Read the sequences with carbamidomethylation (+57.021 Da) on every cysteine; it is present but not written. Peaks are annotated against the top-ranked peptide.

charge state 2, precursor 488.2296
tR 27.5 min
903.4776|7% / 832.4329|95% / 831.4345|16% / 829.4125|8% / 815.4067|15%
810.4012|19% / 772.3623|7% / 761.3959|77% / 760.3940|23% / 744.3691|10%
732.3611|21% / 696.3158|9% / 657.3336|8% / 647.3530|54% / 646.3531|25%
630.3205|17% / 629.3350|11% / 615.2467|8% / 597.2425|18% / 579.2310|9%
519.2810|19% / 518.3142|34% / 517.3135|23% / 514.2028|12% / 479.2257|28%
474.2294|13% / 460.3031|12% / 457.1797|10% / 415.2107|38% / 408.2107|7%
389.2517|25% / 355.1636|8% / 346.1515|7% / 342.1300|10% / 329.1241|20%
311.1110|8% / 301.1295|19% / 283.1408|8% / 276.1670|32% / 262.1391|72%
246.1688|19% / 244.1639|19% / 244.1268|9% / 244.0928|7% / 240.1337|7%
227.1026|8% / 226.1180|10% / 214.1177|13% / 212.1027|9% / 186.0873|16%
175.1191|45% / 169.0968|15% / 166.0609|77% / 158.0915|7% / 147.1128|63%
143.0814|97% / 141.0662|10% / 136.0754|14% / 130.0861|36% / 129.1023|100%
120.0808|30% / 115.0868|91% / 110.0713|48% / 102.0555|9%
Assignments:
y1	147.1128
y2	262.1391
y5	519.2810
y7	810.4012
b1	166.0609
b2	329.1241
b3	457.1797
b4	514.2028
b5	615.2467
y1-H2O	129.1023
y1-NH3	130.0861
y2-H2O	244.1268
b2-H2O	311.1110
b5-H2O	597.2425
b6-H2O	696.3158
a2	301.1295
precursor-H2O^2	479.2257
H immonium	110.0713
Y immonium	136.0754
Top candidate: (fo)-HYQGTVDK
Assignment confidence: 0.90
Calculated mass: 974.4458 Da | Error: -1.1 ppm | Matched intensity: 36% | Bonds covered: 7 of 7 | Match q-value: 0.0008 | Taxon: Mus musculus | Measured neutral mass: 974.445 Da | Order not fixed by the main ion series: none

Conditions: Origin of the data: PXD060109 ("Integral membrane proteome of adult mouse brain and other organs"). Sample: Mus musculus. The protease used was trypsin.